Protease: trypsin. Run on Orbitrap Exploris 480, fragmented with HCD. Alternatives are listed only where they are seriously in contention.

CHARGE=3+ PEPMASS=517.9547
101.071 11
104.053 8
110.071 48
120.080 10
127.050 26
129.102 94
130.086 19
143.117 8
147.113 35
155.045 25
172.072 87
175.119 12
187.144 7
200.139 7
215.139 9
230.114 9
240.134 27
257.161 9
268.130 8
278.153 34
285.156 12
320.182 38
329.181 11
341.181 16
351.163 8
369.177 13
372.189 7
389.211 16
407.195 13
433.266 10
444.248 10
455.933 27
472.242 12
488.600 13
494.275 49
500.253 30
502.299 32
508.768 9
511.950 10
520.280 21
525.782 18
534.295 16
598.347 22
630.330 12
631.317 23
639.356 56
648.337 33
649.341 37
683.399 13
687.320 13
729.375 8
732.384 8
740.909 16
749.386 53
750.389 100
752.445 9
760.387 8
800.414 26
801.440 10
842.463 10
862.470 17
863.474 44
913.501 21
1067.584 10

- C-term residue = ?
  Lysine, written K.

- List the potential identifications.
  AN[Deamidated]GLKSDLIHINQK (prob. 99%)

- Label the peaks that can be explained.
  147.113 -> y1, 389.211 -> y3, 502.299 -> y4, 639.356 -> y5, 320.182 -> y5 2+, 752.445 -> y6, 433.266 -> y7 2+, 1067.584 -> y9, 534.295 -> y9 2+, 598.347 -> y10 2+, 683.399 -> y12 2+, 455.933 -> y12 3+, 740.909 -> y13 2+, 494.275 -> y13 3+, 800.414 -> b8, 913.501 -> b9, 525.782 -> b10 2+, 129.102 -> y1-H2O, 130.086 -> y1-NH3, 257.161 -> y2-H2O, 372.189 -> y3-NH3, 511.950 -> precursor-H2O 3+, 444.248 -> int(LKSD), 101.071 -> Q immonium, 110.071 -> H immonium